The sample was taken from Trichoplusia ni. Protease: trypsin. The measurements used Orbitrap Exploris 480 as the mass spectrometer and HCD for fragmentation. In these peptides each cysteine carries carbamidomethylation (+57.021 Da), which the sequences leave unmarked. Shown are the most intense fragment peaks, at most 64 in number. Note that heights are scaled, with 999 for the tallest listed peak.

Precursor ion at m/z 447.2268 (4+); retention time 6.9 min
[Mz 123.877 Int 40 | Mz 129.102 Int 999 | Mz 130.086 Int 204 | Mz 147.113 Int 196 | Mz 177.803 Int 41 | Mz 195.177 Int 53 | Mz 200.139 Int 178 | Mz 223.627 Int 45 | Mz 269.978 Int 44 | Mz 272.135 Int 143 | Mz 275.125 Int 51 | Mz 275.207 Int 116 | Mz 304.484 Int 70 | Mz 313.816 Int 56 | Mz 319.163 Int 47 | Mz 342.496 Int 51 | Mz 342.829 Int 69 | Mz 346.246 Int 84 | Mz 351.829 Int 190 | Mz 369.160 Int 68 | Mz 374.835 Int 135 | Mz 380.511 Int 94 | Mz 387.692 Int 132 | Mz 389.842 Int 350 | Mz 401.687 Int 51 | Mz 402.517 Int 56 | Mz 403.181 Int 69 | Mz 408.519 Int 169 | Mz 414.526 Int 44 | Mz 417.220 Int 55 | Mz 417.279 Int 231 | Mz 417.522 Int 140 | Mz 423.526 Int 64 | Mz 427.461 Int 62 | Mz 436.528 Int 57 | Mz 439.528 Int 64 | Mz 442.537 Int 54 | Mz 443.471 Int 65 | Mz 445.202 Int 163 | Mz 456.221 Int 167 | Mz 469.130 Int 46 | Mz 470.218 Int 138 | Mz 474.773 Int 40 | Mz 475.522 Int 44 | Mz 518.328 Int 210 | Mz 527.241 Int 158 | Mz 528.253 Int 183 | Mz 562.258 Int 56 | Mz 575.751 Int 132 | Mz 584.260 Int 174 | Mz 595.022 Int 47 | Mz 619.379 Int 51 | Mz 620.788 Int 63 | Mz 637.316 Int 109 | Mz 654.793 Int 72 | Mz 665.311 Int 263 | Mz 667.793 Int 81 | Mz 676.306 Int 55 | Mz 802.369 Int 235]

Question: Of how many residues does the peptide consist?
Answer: 15 residues in total.

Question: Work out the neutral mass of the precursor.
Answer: Applying (m/z − 1.00728) × 4 yields 1784.878 Da.

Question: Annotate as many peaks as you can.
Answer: 147.113 y1 | 275.207 y2 | 346.246 y3 | 417.279 y4 | 518.328 y5 | 619.379 y6 | 272.135 b2 | 528.253 b4 | 665.311 b5 | 802.369 b6 | 401.687 b6^2 | 470.218 b7^2 | 313.816 b7^3 | 527.241 b8^2 | 351.829 b8^3 | 584.260 b9^2 | 389.842 b9^3 | 423.526 b10^3 | 129.102 y1-18 | 130.086 y1-17 | 575.751 b9-17^2 | 676.306 b11-18^2 | 637.316 a5 | 200.139 AK internal | 275.125 HH internal | 403.181 QHH internal

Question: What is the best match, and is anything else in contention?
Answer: RDQQHHHNNTTAAKK (confidence 99%)

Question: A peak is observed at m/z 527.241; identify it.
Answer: m/z 527.241 represents b8^2, namely the first 8 residues (RDQQHHHN), charge 2+.

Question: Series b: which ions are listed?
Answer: b2, b4, b5, b6, b7, b8, b9 and b10.

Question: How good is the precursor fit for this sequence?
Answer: The error is +0.1 ppm, given a calculated m/z of 447.2267.

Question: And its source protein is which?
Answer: Ankyrin repeat domain-containing protein 17 isoform X1 (LOC113496677, A0A7E5VUF2), residues 1201 to 1215.